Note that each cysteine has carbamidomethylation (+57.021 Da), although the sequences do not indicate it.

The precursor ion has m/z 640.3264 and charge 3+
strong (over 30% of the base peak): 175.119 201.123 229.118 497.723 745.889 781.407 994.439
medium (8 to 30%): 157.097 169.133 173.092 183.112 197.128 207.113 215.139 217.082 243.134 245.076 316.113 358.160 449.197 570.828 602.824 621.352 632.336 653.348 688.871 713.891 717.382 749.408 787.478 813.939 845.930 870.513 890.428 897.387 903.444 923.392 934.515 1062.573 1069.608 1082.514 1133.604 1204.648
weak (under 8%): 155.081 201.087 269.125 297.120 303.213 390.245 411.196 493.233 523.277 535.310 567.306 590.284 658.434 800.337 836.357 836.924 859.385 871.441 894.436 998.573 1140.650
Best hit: LDEAGGATAAQM[+15.9949]ELNKKR, 0.99
Mods: oxidation on M12
Formula: C78H135N25O29S
Matched intensity: 66%
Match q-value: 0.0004
Assignments:
| m/z | ion |
|---|---|
| 155.081 | int AT-H2O |
| 173.092 | int AT |
| 175.119 | y_1+ |
| 201.087 | int EA |
| 201.123 | a_2+ |
| 215.139 | int EL-CO |
| 217.082 | int DE-CO |
| 229.118 | b_2+ |
| 243.134 | int EL |
| 245.076 | int DE |
| 303.213 | y_2+ |
| 316.113 | int DEA |
| 358.160 | b_3+ |
| 523.277 | y_8-NH3++ |
| 535.310 | y_9-CH4SO++ |
| 567.306 | y_9++ |
| 570.828 | y_10-CH4SO++ |
| 602.824 | y_10++ |
| 621.352 | y_11-CH4SO++ |
| 653.348 | y_11++ |
| 658.434 | y_5+ |
| 688.871 | y_12++ |
| 713.891 | y_14-CH4SO++ |
| 717.382 | y_13++ |
| 745.889 | y_14++ |
| 749.408 | y_15-CH4SO++ |
| 781.407 | y_15++ |
| 787.478 | y_6+ |
| 836.924 | y_16-H2O++ |
| 845.930 | y_16++ |
| 870.513 | y_7-CH4SO+ |
| 871.441 | y_17-CH4SO++ |
| 894.436 | y_17-H2O++ |
| 903.444 | y_17++ |
| 934.515 | y_7+ |
| 998.573 | y_8-CH4SO+ |
| 1062.573 | y_8+ |
| 1069.608 | y_9-CH4SO+ |
| 1133.604 | y_9+ |
| 1140.650 | y_10-CH4SO+ |
| 1204.648 | y_10+ |

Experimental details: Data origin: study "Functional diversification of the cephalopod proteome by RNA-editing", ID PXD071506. Organisms in this study: Homo sapiens and Doryteuthis pealeii. Peptides were generated by digestion with trypsin. Mass spectrometer: Orbitrap Exploris 480. Fragmentation method: HCD.